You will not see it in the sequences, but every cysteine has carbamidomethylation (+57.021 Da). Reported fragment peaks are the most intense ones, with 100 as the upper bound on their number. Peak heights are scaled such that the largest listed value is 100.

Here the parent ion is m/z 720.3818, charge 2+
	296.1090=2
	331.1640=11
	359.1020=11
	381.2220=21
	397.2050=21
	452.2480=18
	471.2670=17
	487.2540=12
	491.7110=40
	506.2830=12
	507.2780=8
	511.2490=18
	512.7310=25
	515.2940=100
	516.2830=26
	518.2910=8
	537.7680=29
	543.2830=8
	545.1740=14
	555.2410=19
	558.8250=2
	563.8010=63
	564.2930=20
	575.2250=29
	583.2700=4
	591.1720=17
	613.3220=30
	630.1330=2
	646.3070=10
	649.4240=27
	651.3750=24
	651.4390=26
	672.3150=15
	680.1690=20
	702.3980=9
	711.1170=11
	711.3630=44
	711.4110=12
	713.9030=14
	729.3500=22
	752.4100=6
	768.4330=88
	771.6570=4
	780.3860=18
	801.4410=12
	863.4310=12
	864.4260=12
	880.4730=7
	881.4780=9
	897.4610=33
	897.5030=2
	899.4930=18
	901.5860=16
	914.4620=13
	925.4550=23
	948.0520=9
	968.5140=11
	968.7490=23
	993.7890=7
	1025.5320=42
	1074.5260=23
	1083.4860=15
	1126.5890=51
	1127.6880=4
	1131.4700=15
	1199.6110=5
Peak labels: 515.2940: y5; 711.4110: y7; 768.4330: y8; 897.4610: y9; 968.5140: y10; 1025.5320: y11; 1126.5890: y12; 563.8010: y12++; 613.3220: y13++; 543.2830: b6; 672.3150: b7; 729.3500: b8; 925.4550: b10; 397.2050: b4-H2O; 711.3630: p-H2O++
Leading candidate: N[Deamidated]VVTGAEGPVPATAR
Probability: 95%
Intensity explained: 43% | Backbone bonds with an ion: 8 of 14 | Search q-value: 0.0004 | Protein: Aconitate hydratase, mitochondrial (CHLRE_01g042750v5, A0A2K3E7I5) | Neutral mass: 1438.749 Da

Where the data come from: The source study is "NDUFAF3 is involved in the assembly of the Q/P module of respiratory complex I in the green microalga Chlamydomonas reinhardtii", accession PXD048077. Sampled organism(s): Chlamydomonas reinhardtii. Experimental condition: material: purified mitochondria; extract: immunoprecipitation eluate. The sample was digested using trypsin. The peptides were measured on Q Exactive.